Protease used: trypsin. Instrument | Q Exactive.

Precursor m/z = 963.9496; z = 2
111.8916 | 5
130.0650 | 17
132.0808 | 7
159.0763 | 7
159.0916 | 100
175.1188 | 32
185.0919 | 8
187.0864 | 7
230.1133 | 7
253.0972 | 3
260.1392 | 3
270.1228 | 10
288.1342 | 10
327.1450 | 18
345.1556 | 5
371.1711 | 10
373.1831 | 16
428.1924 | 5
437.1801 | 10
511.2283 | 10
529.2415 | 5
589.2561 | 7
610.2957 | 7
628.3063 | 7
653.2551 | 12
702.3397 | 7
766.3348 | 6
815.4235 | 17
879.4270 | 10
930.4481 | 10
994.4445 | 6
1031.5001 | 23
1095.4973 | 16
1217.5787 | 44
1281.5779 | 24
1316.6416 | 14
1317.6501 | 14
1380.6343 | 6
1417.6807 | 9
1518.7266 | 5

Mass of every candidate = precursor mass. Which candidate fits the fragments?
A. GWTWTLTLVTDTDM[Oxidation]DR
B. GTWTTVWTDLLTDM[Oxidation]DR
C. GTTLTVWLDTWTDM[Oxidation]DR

Choose B, GTWTTVWTDLLTDM[Oxidation]DR. b and y ions matched in the spectrum: 4 for A, 11 for B and 4 for C.

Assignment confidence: 99%
Ion assignments: 159.0763 [b2+], 159.0916 [immonium W], 175.1188 [y1+], 260.1392 [TW-CO internal], 270.1228 [TW-H2O internal], 288.1342 [TW internal], 327.1450 [b3-H2O+], 345.1556 [b3+], 373.1831 [y3-CH4SO+], 428.1924 [b4-H2O+], 437.1801 [y3+], 529.2415 [b5-H2O+], 589.2561 [y5-CH4SO+], 628.3063 [b6-H2O+], 653.2551 [y5+], 702.3397 [y6-CH4SO+], 766.3348 [y6+], 815.4235 [y7-CH4SO+], 879.4270 [y7+], 930.4481 [y8-CH4SO+], 994.4445 [y8+], 1031.5001 [y9-CH4SO+], 1095.4973 [y9+], 1217.5787 [y10-CH4SO+], 1281.5779 [y10+], 1316.6416 [y11-CH4SO+], 1317.6501 [y11-CH4SO+ isotope], 1380.6343 [y11+]